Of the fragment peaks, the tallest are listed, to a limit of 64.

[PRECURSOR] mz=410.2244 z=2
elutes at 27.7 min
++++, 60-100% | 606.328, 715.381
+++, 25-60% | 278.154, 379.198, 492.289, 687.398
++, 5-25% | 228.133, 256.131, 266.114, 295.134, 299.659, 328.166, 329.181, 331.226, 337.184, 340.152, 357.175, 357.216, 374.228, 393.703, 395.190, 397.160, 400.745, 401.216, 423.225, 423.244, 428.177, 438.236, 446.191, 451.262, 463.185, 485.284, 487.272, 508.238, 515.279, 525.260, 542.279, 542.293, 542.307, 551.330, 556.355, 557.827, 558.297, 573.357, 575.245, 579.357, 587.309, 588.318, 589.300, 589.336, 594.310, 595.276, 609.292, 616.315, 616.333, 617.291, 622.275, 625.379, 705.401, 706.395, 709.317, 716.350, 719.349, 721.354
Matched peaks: 278.15 is y2 +MK; 379.20 is y3 +T; 492.29 is y4 +I; 606.33 is y5 +N; 705.40 is y6 +V; 328.17 is b3 +NVN; 542.29 is b5 +IT; 588.32 is y5-H2O; 589.30 is y5-NH3; 687.40 is y6-H2O; 525.26 is b5-NH3; 401.22 is precursor-H2O++; 329.18 is internal NIT
Suggested sequence: NVNITMK
Posterior probability: 0.99
Modifications: none; Elemental formula: C34H62N10O11S; Monoisotopic mass: 818.4320 Da; Mass error: +2.7 ppm; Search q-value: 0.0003; Residues the ladder does not order: M6-K7

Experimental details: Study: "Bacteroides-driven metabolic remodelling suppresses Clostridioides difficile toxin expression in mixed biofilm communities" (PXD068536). The sample was sourced from Phocaeicola dorei CL02T00C15. The study asks how Bacteroides species change Clostridioides difficile toxin expression in mixed biofilms. Proteomics compares Phocaeicola (Bacteroides) dorei biofilms grown alone with biofilms co-cultured with C. difficile, three biological replicates each. Sample conditions: strain: CL02T00C15; medium: SAB+ broth. Digestion protease: trypsin. Recorded on timsTOF Pro.